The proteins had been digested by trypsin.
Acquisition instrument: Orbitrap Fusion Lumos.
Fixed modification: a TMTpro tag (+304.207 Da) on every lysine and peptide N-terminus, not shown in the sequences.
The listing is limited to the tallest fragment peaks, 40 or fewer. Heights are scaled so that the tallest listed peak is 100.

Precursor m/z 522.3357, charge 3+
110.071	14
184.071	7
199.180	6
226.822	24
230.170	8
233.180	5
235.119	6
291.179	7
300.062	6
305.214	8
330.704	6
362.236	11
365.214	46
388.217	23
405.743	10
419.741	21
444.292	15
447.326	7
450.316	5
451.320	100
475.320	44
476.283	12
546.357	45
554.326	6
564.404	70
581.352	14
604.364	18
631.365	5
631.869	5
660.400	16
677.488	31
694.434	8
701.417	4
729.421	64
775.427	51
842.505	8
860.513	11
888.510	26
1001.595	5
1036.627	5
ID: GIANS[Formyl]ILIK
Chance of being right: 90%
Modifications: formylation on S5
Elemental formula: C59[13C]14H127N13[15N]4O19
Mass error: +0.5 ppm
Cleavages seen: 8 of 8
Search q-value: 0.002
Precursor neutral mass: 1563.985 Da
Interpreted peaks: {"305.21": "cleaved tag", "362.24": "b1", "447.33": "a2", "451.32": "y1", "475.32": "b2", "546.36": "b3", "564.40": "y2", "660.40": "b4", "677.49": "y3", "775.43": "b5", "860.51": "a6", "888.51": "b6", "1001.60": "b7"}